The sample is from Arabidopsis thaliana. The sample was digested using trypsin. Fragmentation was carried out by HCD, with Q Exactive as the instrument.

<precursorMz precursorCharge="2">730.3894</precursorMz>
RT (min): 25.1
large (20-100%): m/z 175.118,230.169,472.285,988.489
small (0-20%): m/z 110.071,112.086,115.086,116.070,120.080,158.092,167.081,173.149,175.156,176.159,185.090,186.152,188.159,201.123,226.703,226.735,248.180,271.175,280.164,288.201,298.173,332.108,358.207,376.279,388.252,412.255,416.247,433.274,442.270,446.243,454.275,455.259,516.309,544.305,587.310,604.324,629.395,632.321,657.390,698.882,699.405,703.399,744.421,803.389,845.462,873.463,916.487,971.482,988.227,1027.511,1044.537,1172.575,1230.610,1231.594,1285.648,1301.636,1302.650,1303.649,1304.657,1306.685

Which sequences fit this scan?
(+229.16)-WQISEDPSLR [confident, 99%]

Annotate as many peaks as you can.
y1+ = 175.12; y2+ = 288.20; y4+ = 472.29; y5+ = 587.31; y7+ = 803.39; y9+ = 1044.54; b1+ = 416.25; b2+ = 544.31; b3+ = 657.39; b4+ = 744.42; b5+ = 873.46; b6+ = 988.49; b8+ = 1172.58; b9+ = 1285.65; y1-NH3+ = 158.09; y2-NH3+ = 271.18; y3-NH3+ = 358.21; y4-H2O+ = 454.28; y4-NH3+ = 455.26; y9-NH3+ = 1027.51; a1+ = 388.25; a2+ = 516.31; a3+ = 629.40; a5+ = 845.46; PS-H2O internal = 167.08; PS internal = 185.09; IS internal = 201.12; PSL-H2O internal = 280.16; PSL internal = 298.17; SED internal = 332.11; R-NH3 immonium = 112.09; tag ion = 230.17

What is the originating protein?
Protein ESSENTIAL FOR POTEXVIRUS ACCUMULATION 1 (EXA1, Q9FMM3), residues 514 to 523 (not unique: other genes encoding it, 4).

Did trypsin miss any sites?
There are none.

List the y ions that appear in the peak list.
y1, y2, y4, y5, y7 and y9.

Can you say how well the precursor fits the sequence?
Taking 730.3908 as the calculated m/z, the error equals -1.9 ppm.